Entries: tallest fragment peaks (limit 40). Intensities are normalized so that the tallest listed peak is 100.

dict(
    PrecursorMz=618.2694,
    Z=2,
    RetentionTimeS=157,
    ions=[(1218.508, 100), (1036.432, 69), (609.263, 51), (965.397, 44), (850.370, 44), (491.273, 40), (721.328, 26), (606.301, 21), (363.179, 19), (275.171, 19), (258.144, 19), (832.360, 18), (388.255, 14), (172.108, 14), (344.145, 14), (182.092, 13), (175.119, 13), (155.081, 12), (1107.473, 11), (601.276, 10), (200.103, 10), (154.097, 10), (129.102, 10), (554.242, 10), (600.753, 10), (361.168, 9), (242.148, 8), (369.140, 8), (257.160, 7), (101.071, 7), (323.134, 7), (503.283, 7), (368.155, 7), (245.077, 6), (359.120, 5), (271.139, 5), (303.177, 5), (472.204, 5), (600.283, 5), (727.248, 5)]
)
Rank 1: QAADEDDKGMR - 99%
Theoretical neutral mass: 1234.5248 Da
Neutral mass: 1234.524 Da
Order not fixed by the main ion series: G9-M10
Explained peaks: y9+ at 1036.43, parent-H2O++ at 609.26, y8+ at 965.40, y7+ at 850.37, y4+ at 491.27, y6+ at 721.33, y5+ at 606.30, y3+ at 363.18, y7-H2O+ at 832.36, a2+ at 172.11, b2-H2O+ at 182.09, y1+ at 175.12, y10+ at 1107.47, b2+ at 200.10, y10++ at 554.24, y6++ at 361.17, b4-NH3+ at 369.14, a1+ at 101.07, b4-H2O+ at 368.16, int. DE at 245.08, b3+ at 271.14, b7-H2O+ at 727.25

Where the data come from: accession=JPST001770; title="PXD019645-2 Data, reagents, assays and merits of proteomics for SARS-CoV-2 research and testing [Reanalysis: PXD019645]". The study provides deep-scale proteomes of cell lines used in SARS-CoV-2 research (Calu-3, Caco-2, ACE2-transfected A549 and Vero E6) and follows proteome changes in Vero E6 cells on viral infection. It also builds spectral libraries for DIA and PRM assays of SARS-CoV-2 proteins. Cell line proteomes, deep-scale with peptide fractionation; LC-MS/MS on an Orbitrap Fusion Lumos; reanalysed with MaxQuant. The peptides result from digestion with trypsin. Instrument used: Orbitrap Fusion Lumos.